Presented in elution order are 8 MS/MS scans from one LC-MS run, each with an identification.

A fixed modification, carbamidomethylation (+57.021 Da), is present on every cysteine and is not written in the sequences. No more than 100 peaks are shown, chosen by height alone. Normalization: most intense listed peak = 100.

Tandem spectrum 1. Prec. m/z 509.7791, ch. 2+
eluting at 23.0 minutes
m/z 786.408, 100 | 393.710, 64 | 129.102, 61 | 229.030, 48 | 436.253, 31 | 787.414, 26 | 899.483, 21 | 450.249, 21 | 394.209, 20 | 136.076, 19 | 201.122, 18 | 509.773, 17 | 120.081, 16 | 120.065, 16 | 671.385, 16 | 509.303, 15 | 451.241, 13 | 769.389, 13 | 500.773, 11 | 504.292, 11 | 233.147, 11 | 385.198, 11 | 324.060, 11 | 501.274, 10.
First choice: KRETGVDLT
Confidence in the match: probable, 90%
Not ruled out: none
Modified residues: none
Elemental formula: C42H75N13O16
Calculated mass: 1017.5455 Da
Mass error: -1.8 ppm
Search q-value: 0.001
Ion assignments: [(120.065, "y1"), (233.147, "y2"), (385.198, "b7-NH3^2"), (393.710, "b7^2"), (394.209, "b7^2 M+1"), (450.249, "b8^2"), (500.773, "precursor-H2O^2"), (501.274, "precursor-H2O^2 M+1"), (671.385, "b6"), (769.389, "b7-NH3"), (786.408, "b7"), (787.414, "b7 M+1"), (899.483, "b8")]

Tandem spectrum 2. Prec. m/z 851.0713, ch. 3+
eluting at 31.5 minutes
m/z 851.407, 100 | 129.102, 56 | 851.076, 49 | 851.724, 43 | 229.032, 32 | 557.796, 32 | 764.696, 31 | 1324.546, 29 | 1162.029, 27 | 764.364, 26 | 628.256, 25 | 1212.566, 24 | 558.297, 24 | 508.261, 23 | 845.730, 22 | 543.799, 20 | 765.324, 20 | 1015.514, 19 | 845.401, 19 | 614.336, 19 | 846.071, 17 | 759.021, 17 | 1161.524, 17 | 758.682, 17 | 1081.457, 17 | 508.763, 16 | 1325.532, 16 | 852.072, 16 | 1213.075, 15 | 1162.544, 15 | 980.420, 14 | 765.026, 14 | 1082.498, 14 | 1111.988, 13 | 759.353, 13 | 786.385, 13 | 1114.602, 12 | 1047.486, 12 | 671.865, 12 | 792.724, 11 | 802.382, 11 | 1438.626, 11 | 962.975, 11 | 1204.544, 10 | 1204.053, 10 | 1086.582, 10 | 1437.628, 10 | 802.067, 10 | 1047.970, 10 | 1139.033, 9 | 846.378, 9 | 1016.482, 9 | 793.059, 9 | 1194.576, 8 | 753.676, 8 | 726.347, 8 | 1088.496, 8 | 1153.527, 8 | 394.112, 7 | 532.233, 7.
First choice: KTVETRDGQVINETSQHHDDLE
Confidence in the match: probable, 90%
Not ruled out: none
Modified residues: none
Elemental formula: C104H167N33O42
Calculated mass: 2550.1946 Da
Mass error: -1.0 ppm
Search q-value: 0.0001
Ion assignments: [(508.261, "b9^2"), (508.763, "b9^2 M+1"), (532.233, "y9-H2O^2"), (557.796, "b10^2"), (558.297, "b10^2 M+1"), (614.336, "b11^2"), (628.256, "y5"), (765.324, "y6"), (845.401, "precursor-NH3^3"), (845.730, "precursor-NH3^3 M+1"), (846.071, "precursor-NH3^3 M+2"), (851.076, "precursor^3"), (851.407, "precursor^3 M+1"), (980.420, "y8"), (1015.514, "b9"), (1047.486, "y18^2"), (1081.457, "y9"), (1111.988, "y19^2"), (1114.602, "b10"), (1161.524, "y20^2"), (1162.029, "y20^2 M+1"), (1324.546, "y11"), (1437.628, "y12"), (1438.626, "y12 M+1")]

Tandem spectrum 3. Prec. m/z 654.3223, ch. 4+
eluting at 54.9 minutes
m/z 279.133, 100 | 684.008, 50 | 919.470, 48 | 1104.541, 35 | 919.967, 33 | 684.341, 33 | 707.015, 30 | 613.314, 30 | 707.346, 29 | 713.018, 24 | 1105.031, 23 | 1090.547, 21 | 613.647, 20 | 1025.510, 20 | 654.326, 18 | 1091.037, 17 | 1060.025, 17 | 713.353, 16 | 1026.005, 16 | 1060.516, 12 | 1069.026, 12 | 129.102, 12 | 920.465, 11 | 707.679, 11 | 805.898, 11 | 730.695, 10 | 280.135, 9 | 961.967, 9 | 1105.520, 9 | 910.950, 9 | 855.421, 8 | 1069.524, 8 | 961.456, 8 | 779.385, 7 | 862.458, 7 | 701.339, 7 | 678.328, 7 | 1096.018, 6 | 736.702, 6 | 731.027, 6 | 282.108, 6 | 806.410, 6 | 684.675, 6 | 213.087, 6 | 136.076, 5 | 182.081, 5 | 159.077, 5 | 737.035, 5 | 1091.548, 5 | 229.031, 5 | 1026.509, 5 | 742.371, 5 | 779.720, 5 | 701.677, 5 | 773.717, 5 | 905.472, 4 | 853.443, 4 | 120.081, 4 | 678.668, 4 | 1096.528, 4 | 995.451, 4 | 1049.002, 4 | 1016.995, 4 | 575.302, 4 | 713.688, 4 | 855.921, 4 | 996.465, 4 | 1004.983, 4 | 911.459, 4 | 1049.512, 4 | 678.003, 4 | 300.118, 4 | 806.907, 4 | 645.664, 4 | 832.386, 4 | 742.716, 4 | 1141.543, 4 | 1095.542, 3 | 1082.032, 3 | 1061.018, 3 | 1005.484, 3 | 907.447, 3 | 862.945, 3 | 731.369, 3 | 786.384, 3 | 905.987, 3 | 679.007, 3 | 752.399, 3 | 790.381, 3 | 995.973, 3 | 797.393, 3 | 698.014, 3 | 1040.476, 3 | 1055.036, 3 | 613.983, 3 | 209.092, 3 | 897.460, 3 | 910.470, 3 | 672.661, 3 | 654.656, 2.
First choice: KPNAAIRDCDRAIEINPDSAQPY
Confidence in the match: secure, 99%
Not ruled out: none
Modified residues: only the fixed ones
Elemental formula: C110H176N34O38S
Calculated mass: 2613.2605 Da
Mass error: -0.2 ppm
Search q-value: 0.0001
Ion assignments: [(136.076, "immonium Y"), (159.077, "internal-SA"), (182.081, "y1"), (213.087, "internal-PD"), (279.133, "y2"), (280.135, "y2 M+1"), (282.108, "internal-PDS-H2O"), (300.118, "internal-PDS"), (575.302, "b15^3"), (613.314, "b16^3"), (613.647, "b16^3 M+1"), (613.983, "b16^3 M+2"), (645.664, "b17^3"), (654.326, "precursor^4"), (684.008, "b18^3"), (684.341, "b18^3 M+1"), (684.675, "b18^3 M+2"), (713.018, "b19^3"), (713.353, "b19^3 M+1"), (713.688, "b19^3 M+2"), (736.702, "b20^3"), (737.035, "b20^3 M+1"), (779.385, "b21^3"), (779.720, "b21^3 M+1"), (797.393, "b14-NH3^2"), (853.443, "b15-H2O^2"), (910.470, "b16-H2O^2"), (910.950, "b16-NH3^2"), (911.459, "b16-NH3^2 M+1"), (919.470, "b16^2"), (919.967, "b16^2 M+1"), (920.465, "b16^2 M+2"), (1016.995, "b18-NH3^2"), (1025.510, "b18^2"), (1026.005, "b18^2 M+1"), (1026.509, "b18^2 M+2"), (1060.025, "b19-H2O^2"), (1069.026, "b19^2"), (1069.524, "b19^2 M+1"), (1095.542, "b20-H2O^2"), (1104.541, "b20^2"), (1141.543, "b10")]

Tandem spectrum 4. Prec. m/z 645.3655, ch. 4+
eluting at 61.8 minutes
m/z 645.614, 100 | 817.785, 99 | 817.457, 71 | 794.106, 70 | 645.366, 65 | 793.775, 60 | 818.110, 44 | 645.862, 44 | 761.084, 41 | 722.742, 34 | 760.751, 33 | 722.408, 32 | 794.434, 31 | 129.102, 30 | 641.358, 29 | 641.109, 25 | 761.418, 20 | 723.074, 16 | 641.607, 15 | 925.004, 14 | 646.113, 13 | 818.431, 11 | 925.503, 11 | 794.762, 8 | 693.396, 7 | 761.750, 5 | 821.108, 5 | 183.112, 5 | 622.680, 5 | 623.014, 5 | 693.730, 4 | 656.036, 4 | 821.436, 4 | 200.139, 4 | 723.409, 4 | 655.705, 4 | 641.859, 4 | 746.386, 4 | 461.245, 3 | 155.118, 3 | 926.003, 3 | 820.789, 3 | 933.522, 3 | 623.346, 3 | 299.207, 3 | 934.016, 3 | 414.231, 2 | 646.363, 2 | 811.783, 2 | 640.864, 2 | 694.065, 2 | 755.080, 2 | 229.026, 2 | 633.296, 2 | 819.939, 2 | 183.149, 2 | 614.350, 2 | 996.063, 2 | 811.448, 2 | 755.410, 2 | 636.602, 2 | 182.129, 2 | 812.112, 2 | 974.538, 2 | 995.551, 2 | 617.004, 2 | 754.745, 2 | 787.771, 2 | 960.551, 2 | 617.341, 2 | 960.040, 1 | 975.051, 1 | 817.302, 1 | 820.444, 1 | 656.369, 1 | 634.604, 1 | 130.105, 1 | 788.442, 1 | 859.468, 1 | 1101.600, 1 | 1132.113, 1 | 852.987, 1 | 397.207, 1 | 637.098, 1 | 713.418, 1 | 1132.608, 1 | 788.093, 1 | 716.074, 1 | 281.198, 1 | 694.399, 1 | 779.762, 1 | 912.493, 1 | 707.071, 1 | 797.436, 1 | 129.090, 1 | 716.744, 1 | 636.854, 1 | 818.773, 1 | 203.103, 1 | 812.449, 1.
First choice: KAVDSLVPIGRGQRELIIGDRQTG
Confidence in the match: secure, 99%
Not ruled out: none
Modified residues: none
Elemental formula: C110H192N36O35
Calculated mass: 2577.4351 Da
Mass error: -0.8 ppm
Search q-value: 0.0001
Ion assignments: [(182.129, "b2-H2O"), (183.112, "b2-NH3"), (200.139, "b2"), (281.198, "b3-H2O"), (299.207, "b3"), (397.207, "b4-NH3"), (414.231, "b4"), (461.245, "y4"), (614.350, "b6"), (622.680, "y17^3"), (623.014, "y17^3 M+1"), (623.346, "y17^3 M+2"), (633.296, "y6"), (640.864, "precursor-H2O^4"), (641.109, "precursor-NH3^4"), (641.358, "precursor-NH3^4 M+1"), (641.607, "precursor-NH3^4 M+2"), (641.859, "precursor-NH3^4 M+3"), (645.366, "precursor^4"), (645.614, "precursor^4 M+1"), (645.862, "precursor^4 M+2"), (646.113, "precursor^4 M+3"), (655.705, "y18^3"), (656.036, "y18^3 M+1"), (656.369, "y18^3 M+2"), (693.396, "y19^3"), (693.730, "y19^3 M+1"), (694.065, "y19^3 M+2"), (694.399, "y19^3 M+3"), (713.418, "b7"), (722.408, "y20^3"), (722.742, "y20^3 M+1"), (723.074, "y20^3 M+2"), (723.409, "y20^3 M+3"), (746.386, "y7"), (760.751, "y21^3"), (761.084, "y21^3 M+1"), (761.418, "y21^3 M+2"), (761.750, "y21^3 M+3"), (793.775, "y22^3"), (794.106, "y22^3 M+1"), (794.434, "y22^3 M+2"), (794.762, "y22^3 M+3"), (817.457, "y23^3"), (817.785, "y23^3 M+1"), (819.939, "y15-NH3^2"), (820.444, "y15-NH3^2 M+1"), (859.468, "y8"), (925.004, "y17-NH3^2"), (925.503, "y17-NH3^2 M+1"), (926.003, "y17-NH3^2 M+2"), (933.522, "y17^2"), (934.016, "y17^2 M+1"), (974.538, "y18-NH3^2"), (1101.600, "y10"), (1132.113, "y21-NH3^2"), (1132.608, "y21-NH3^2 M+1")]

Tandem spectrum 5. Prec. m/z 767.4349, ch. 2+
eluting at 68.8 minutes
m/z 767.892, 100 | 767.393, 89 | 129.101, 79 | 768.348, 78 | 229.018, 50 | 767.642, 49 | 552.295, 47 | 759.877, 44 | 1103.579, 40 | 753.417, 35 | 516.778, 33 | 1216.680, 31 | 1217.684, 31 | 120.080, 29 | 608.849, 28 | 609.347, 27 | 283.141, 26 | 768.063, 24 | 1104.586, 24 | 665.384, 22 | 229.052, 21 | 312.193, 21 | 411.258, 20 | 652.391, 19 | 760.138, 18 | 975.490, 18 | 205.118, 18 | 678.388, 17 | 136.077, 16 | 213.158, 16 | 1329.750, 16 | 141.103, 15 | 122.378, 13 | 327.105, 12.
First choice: KVPAPGQPGEAALLVS
Confidence in the match: probable, 90%
Not ruled out: none
Modified residues: none
Elemental formula: C69H116N18O21
Calculated mass: 1532.8562 Da
Mass error: -0.6 ppm
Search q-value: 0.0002
Ion assignments: [(205.118, "y2"), (283.141, "internal-PGQ"), (516.778, "b11^2"), (552.295, "b12^2"), (608.849, "b13^2"), (609.347, "b13^2 M+1"), (665.384, "b14^2"), (678.388, "b7"), (1103.579, "b12"), (1104.586, "b12 M+1"), (1216.680, "b13"), (1217.684, "b13 M+1"), (1329.750, "b14")]

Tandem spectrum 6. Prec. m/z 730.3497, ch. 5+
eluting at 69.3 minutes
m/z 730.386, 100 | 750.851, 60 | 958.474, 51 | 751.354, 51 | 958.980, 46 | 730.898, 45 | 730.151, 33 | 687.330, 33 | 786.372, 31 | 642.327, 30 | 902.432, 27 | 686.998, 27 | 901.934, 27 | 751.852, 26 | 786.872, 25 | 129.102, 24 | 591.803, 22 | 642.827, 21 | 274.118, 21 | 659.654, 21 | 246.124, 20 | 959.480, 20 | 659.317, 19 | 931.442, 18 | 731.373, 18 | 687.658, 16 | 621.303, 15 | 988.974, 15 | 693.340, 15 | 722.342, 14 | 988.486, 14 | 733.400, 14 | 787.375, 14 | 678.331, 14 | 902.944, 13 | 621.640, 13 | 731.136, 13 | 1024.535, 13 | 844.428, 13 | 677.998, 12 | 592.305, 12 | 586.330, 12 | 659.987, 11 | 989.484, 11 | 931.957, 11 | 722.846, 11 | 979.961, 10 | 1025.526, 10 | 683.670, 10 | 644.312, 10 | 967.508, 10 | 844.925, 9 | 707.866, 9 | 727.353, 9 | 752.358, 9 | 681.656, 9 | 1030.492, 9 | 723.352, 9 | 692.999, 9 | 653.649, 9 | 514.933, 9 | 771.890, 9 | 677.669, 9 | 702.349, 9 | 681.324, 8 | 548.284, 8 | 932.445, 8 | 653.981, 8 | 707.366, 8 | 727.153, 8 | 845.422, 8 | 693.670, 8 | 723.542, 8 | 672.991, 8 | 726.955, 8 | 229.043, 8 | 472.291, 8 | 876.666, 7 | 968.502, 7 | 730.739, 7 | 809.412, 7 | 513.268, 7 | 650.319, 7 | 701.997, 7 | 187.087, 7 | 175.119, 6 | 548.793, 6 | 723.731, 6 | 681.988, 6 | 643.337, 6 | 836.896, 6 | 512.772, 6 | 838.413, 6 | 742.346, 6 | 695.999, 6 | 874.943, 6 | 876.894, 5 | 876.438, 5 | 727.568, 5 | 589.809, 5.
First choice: KGLTEGLHGFHVHEFGDNTAGCTSAGPHFNPLSR
Confidence in the match: secure, 99%
Not ruled out: none
Modified residues: only the fixed ones
Elemental formula: C159H235N49O49S
Calculated mass: 3646.7124 Da
Mass error: -0.1 ppm
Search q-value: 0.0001
Ion assignments: [(175.119, "y1"), (472.291, "y4"), (512.772, "y9^2"), (514.933, "b14^3"), (548.284, "y10^2"), (586.330, "b6"), (591.803, "y11^2"), (592.305, "y11^2 M+1"), (621.303, "b17^3"), (621.640, "b17^3 M+1"), (642.327, "y12^2"), (642.827, "y12^2 M+1"), (659.317, "b18^3"), (659.654, "b18^3 M+1"), (659.987, "b18^3 M+2"), (692.999, "b19^3"), (707.366, "b13^2"), (707.866, "b13^2 M+1"), (722.342, "y13^2"), (722.846, "y13^2 M+1"), (723.352, "y13^2 M+2"), (726.955, "precursor-NH3^5"), (727.153, "precursor-NH3^5 M+1"), (727.353, "precursor-NH3^5 M+2"), (733.400, "y6"), (742.346, "y14-NH3^2"), (750.851, "y14^2"), (751.354, "y14^2 M+1"), (751.852, "y14^2 M+2"), (752.358, "y14^2 M+3"), (771.890, "b14^2"), (786.372, "y15^2"), (786.872, "y15^2 M+1"), (787.375, "y15^2 M+2"), (836.896, "y16^2"), (876.438, "b9-NH3"), (931.442, "b17^2"), (967.508, "y8"), (979.961, "y19^2"), (988.486, "b18^2"), (1024.535, "y9"), (1030.492, "b19-NH3^2")]

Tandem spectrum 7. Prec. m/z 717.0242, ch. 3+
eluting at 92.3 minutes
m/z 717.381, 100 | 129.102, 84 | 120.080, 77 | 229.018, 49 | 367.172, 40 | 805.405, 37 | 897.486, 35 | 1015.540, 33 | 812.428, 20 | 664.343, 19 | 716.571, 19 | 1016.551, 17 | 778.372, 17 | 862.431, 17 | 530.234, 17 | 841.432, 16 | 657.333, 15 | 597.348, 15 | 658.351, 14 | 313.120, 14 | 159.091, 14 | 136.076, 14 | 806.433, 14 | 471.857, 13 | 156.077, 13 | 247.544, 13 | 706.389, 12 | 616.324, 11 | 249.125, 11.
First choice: KLGTEEFPLIDQTFYPNH
Confidence in the match: probable, 90%
Not ruled out: none
Modified residues: none
Elemental formula: C100H145N23O30
Calculated mass: 2148.0528 Da
Mass error: -0.9 ppm
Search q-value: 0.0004
Ion assignments: [(120.080, "immonium F"), (136.076, "immonium Y"), (156.077, "y1"), (367.172, "y3"), (530.234, "y4"), (805.405, "b7"), (1015.540, "b9"), (1016.551, "b9 M+1")]

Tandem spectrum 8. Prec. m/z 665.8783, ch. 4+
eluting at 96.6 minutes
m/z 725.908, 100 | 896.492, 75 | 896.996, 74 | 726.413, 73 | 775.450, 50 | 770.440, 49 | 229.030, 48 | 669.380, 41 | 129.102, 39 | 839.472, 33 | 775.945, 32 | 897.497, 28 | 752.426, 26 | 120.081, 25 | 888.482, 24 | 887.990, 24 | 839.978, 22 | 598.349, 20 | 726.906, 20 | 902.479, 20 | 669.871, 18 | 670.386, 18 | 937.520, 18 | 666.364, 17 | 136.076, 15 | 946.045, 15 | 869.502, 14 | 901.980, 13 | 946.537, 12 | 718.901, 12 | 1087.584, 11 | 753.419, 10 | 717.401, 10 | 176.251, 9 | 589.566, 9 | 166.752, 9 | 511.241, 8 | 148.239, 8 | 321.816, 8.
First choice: KLAAVDATVNQVLASRYGIRGFPTI
Confidence in the match: probable, 90%
Not ruled out: none
Modified residues: none
Elemental formula: C120H198N34O34
Calculated mass: 2659.4810 Da
Mass error: +1.2 ppm
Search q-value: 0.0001
Ion assignments: [(120.081, "immonium F"), (136.076, "immonium Y"), (598.349, "b6"), (669.380, "b7"), (670.386, "b7 M+1"), (717.401, "y13-NH3^2"), (725.908, "y13^2"), (726.413, "y13^2 M+1"), (752.426, "b8-H2O"), (753.419, "b8-NH3"), (770.440, "b8"), (775.450, "y14^2"), (775.945, "y14^2 M+1"), (839.472, "y15^2"), (839.978, "y15^2 M+1"), (869.502, "b9"), (887.990, "y16-NH3^2"), (896.492, "y16^2"), (896.996, "y16^2 M+1"), (897.497, "y16^2 M+2"), (937.520, "y17-NH3^2"), (946.045, "y17^2")]

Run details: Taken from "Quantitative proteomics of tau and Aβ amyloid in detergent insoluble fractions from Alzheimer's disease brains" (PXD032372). Source organism: Homo sapiens. Experimental condition: material: frontal cortex; clinical group: Alzheimer's disease. Digestion of the proteins employed Lys-N. Instrument: Orbitrap Eclipse; fragmentation: HCD.